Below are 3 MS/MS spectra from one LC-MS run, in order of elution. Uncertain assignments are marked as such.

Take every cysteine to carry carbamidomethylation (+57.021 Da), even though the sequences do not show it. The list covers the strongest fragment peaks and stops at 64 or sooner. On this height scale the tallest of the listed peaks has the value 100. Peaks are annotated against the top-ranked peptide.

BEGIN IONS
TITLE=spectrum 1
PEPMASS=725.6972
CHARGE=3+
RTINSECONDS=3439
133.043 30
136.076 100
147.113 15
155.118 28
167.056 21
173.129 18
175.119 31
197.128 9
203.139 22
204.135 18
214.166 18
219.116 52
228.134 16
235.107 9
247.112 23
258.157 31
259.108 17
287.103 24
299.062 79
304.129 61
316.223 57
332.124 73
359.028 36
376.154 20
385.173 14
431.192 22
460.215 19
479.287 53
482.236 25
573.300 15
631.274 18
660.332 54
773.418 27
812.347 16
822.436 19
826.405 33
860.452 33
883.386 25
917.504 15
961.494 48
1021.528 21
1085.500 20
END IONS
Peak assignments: no ion series assigned
Potential peptides: unknown

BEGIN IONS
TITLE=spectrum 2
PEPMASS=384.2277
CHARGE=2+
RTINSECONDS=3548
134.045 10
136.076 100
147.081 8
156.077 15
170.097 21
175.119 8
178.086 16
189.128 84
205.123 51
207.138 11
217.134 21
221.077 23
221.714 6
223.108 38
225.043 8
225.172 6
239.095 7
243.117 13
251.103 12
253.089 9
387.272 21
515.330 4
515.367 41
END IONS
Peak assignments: no ion series assigned
Potential peptides: not identified

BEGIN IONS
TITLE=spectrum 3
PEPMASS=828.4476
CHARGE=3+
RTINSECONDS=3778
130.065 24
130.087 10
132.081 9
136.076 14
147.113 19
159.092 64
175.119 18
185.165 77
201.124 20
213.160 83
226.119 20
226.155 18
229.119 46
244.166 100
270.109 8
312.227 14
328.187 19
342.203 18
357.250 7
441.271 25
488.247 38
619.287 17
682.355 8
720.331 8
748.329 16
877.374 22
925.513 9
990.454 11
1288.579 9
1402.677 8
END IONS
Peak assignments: {"y1-NH3": 130.09, "y1": 147.11, "immonium W": 159.09, "a2": 185.17, "int. VE-CO": 201.12, "b2": 213.16, "y2-H2O": 226.16, "int. VE": 229.12, "y2": 244.17, "int. PGD": 270.11, "b3": 312.23, "int. VEV": 328.19, "int. LVE": 342.20, "y3": 357.25, "b4": 441.27, "int. PGDLWI": 682.36, "int. PLDHQE": 720.33, "y8": 925.51}
Potential peptides:
- VLVEVLADPLDHQEPGDLWIPK - good, 90%
Modified residues: none | Theoretical neutral mass: 2482.3108 Da | Bonds covered: 7 of 21 | Taxon: Equus caballus

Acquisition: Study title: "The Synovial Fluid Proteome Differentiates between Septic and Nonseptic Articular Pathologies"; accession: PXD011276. Source species: Equus caballus. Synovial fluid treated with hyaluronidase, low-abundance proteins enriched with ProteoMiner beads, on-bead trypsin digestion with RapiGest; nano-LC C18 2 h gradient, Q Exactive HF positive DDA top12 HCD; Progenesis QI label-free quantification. enzyme=trypsin.